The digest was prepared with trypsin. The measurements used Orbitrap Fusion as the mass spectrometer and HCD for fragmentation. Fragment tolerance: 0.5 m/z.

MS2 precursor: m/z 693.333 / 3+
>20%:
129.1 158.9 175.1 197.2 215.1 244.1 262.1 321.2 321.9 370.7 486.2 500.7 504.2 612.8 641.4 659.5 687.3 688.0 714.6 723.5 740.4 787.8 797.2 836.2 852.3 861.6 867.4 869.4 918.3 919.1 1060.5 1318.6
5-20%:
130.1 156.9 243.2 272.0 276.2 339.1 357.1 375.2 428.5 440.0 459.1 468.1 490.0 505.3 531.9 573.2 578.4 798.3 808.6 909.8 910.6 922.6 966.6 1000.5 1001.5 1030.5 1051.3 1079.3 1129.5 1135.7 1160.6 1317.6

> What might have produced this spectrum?
ELNEFKSTEMEVHELSR
Certainty: 99%
Other possibilities: n/a

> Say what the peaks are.
175.1 -> y1 | 215.1 -> a2 | 243.2 -> b2 | 262.1 -> y2 | 321.2 -> y5 2+ | 339.1 -> b3-H2O | 357.1 -> b3 | 370.7 -> y6 2+ | 375.2 -> y3 | 440.0 -> y11 3+ | 486.2 -> b4 | 500.7 -> y8 2+ | 504.2 -> y4 | 505.3 -> y4 isotope | 531.9 -> y13 3+ | 612.8 -> y15 3+ | 641.4 -> y5 | 659.5 -> y11 2+ | 687.3 -> precursor-H2O 3+ | 723.5 -> y12 2+ | 740.4 -> y6 | 787.8 -> b13 2+ | 797.2 -> y13 2+ | 861.6 -> y14 2+ | 869.4 -> y7 | 918.3 -> y15 2+ | 1000.5 -> y8 | 1060.5 -> b9-H2O | 1129.5 -> y9 | 1317.6 -> y11